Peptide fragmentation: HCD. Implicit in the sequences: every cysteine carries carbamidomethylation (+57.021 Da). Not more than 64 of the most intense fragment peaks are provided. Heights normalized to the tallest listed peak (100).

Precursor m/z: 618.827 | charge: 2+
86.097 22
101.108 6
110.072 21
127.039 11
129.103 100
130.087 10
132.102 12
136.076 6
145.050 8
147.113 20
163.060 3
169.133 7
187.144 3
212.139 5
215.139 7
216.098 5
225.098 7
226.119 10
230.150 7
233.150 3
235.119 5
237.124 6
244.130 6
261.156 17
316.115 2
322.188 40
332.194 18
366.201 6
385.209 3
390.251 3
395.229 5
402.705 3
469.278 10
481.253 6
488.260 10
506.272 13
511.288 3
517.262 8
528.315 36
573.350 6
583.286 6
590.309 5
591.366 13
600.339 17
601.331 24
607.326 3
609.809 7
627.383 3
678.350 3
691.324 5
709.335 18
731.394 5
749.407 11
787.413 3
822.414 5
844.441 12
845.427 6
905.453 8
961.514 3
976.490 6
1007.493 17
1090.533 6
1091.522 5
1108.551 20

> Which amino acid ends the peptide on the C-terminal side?
K, that is, lysine.

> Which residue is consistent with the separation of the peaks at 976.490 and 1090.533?
Here the gap is 114.043, a match for asparagine (N) with its residue mass of 114.043.

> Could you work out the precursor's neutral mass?
Mass (neutral) 1235.639 Da, computed as (m/z − 1.00728) × 2.

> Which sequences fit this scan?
{"KTYGCVPVANK": "99%"}

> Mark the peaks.
101.108 [a1] | 129.103 [y1-18] | 130.087 [y1-17] | 136.076 [immonium Y] | 147.113 [y1] | 212.139 [b2-18] | 230.150 [b2] | 244.130 [y2-17] | 261.156 [y2] | 332.194 [y3] | 511.288 [y5-17] | 528.315 [y5] | 627.383 [y6] | 691.324 [b6-18] | 709.335 [b6] | 787.413 [y7] | 844.441 [y8] | 905.453 [b8] | 976.490 [b9] | 1007.493 [y9] | 1090.533 [b10] | 1091.522 [y10-17] | 1108.551 [y10]

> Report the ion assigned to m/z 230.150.
You are looking at b2 at m/z 230.150, which corresponds to the first 2 residues (KT), charge 1+.

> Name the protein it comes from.
Sperm-associated antigen 7 (SPAG7, O75391), residues 187 to 197.

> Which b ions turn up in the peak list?
b2, b6, b8, b9 and b10.

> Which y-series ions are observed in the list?
y1, y2, y3, y5, y6, y7, y8, y9 and y10.